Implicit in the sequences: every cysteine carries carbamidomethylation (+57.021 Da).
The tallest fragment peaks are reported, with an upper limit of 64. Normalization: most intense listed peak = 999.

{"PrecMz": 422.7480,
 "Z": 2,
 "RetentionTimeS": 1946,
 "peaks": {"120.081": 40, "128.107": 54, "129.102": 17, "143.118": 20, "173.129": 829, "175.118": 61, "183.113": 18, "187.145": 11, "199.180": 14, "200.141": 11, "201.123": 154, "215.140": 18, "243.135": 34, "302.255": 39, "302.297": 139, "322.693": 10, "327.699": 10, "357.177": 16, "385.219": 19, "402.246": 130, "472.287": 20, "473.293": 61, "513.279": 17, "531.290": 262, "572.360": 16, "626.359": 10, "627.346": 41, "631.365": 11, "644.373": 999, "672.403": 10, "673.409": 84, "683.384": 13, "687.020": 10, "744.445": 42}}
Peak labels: 173.13 a2, 175.12 y1, 183.11 b2-H2O, 201.12 b2, 215.14 LE-CO internal, 243.14 LE internal, 322.69 y5(2+), 357.18 LEN internal, 385.22 y3-NH3, 402.25 y3, 513.28 y4-H2O, 531.29 y4, 626.36 y5-H2O, 627.35 y5-NH3, 644.37 y5
Shortlist:
1. SILENLR: 70%

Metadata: Organism: Homo sapiens. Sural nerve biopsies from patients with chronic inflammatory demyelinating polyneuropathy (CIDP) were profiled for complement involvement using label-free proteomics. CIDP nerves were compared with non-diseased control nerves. The sample: material: sural nerve. Proteins were digested with trypsin. MS/MS on Q Exactive HF, fragmentation by HCD.